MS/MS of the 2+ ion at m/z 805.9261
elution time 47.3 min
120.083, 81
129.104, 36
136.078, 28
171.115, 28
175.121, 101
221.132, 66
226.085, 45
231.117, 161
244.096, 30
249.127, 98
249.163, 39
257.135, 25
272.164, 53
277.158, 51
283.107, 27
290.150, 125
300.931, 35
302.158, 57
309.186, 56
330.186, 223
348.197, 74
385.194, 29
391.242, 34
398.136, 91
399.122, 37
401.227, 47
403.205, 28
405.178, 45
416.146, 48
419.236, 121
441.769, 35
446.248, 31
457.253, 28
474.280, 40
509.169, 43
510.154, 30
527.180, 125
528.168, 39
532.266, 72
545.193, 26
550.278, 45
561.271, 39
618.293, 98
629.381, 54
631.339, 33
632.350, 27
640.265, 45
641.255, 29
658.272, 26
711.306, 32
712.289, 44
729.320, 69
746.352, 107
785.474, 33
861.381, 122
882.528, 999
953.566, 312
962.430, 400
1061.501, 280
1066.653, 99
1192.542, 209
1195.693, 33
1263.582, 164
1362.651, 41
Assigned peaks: [(175.121, "y1"), (629.381, "y5"), (785.474, "y7"), (882.528, "y8"), (441.769, "y8²⁺"), (953.566, "y9"), (1066.653, "y10"), (1195.693, "y11"), (244.096, "b2"), (416.146, "b4"), (545.193, "b5"), (658.272, "b6"), (729.320, "b7"), (226.085, "b2-H2O"), (283.107, "b3-H2O"), (398.136, "b4-H2O"), (399.122, "b4-NH3"), (527.180, "b5-H2O"), (528.168, "b5-NH3"), (640.265, "b6-H2O"), (641.255, "b6-NH3"), (711.306, "b7-H2O"), (712.289, "b7-NH3")]
Top candidate: ENGDELAPGVNQLVR - confident, 99%
PTMs: none; Formula: C67H111N21O25; Precursor error: +19.6 ppm; Matched intensity: 42%; Backbone bonds with an ion: 8 of 14; From protein: DNA-directed RNA polymerase subunit beta (rpoB, A0A1D2JV75); Position in protein: 894-908; Precursor neutral mass: 1609.838 Da
Probable co-eluting peptide: FTVAMVTDQGGVDDR/2 at m/z 805.89, with b2 249.127, y2 290.150, b3 348.197, y3 405.178, b4 419.236, b5 550.278, y5 561.271, y6 618.293, y7 746.352, y8 861.381, y9 962.430, y10 1061.501, y11 1192.542, y12 1263.582, y13 1362.651

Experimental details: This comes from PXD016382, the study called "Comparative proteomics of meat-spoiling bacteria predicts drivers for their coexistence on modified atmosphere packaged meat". The sample: material: bacterial cells; medium: meat simulation medium; time: exponential growth phase. For digestion, trypsin was used. Data were collected with HCD fragmentation on Q Exactive HF-X.